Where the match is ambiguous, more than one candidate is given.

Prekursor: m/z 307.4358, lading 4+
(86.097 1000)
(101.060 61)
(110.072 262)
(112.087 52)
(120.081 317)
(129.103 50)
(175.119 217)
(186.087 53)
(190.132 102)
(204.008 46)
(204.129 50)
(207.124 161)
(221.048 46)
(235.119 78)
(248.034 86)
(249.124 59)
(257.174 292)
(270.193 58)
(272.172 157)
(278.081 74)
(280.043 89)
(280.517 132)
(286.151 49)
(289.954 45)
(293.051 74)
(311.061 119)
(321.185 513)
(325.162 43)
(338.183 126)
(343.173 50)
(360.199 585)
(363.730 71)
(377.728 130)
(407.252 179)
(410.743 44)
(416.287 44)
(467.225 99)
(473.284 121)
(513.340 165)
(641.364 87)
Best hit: RIHPHLIGQR [near certain, 99%]
Mods: none
Chemical formula: C54H91N21O12
Calculated mass: 1225.7156 Da
Precursor error: -1.2 ppm
Share of listed intensity explained: 62%
Bonds covered: 6 of 9
Taxon: Drosophila melanogaster
Neutral mass: 1225.714 Da
Annotation: immonium L/I = 86.097; immonium H = 110.072; immonium R-17 = 112.087; y1 = 175.119; GQ internal = 186.087; b3^2 = 204.129; HP-28 internal = 207.124; HP internal = 235.119; b2 = 270.193; y2-17 = 286.151; b5^2 = 321.185; y3-17 = 343.173; y3 = 360.199; b6^2 = 377.728; b3 = 407.252; y7^2 = 410.743; y4 = 473.284; b5 = 641.364

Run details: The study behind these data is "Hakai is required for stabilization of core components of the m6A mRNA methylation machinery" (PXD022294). This sample is of Drosophila melanogaster origin. Proteins were subjected to digestion with trypsin. Instrument: Q Exactive Plus; fragmentation: HCD.